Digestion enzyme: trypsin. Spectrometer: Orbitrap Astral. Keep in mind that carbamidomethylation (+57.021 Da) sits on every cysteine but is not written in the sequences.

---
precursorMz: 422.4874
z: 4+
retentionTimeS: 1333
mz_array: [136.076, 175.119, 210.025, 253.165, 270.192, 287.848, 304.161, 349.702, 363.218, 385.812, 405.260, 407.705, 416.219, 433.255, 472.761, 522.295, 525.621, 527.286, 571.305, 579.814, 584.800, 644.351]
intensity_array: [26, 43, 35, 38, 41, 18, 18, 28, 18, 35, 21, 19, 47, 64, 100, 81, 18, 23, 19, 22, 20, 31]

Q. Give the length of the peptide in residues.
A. It contains 13 residues.

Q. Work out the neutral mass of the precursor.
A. A neutral mass of 1685.920 Da follows from (m/z − 1.00728) × 4.

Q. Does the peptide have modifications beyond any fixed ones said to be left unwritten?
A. No.

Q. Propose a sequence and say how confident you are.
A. {"LRYPNVIREEIER": 0.99}

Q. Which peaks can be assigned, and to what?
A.
mz,ion
136.08,Imm-Y
175.12,y1
253.17,b2-NH3
270.19,b2
304.16,y2
405.26,a3
407.71,y6-NH3^2+
416.22,y6^2+
433.26,b3
472.76,y7^2+
522.30,y8^2+
644.35,b5

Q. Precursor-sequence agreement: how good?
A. From the calculated m/z, 422.4876, an error of -0.5 ppm follows.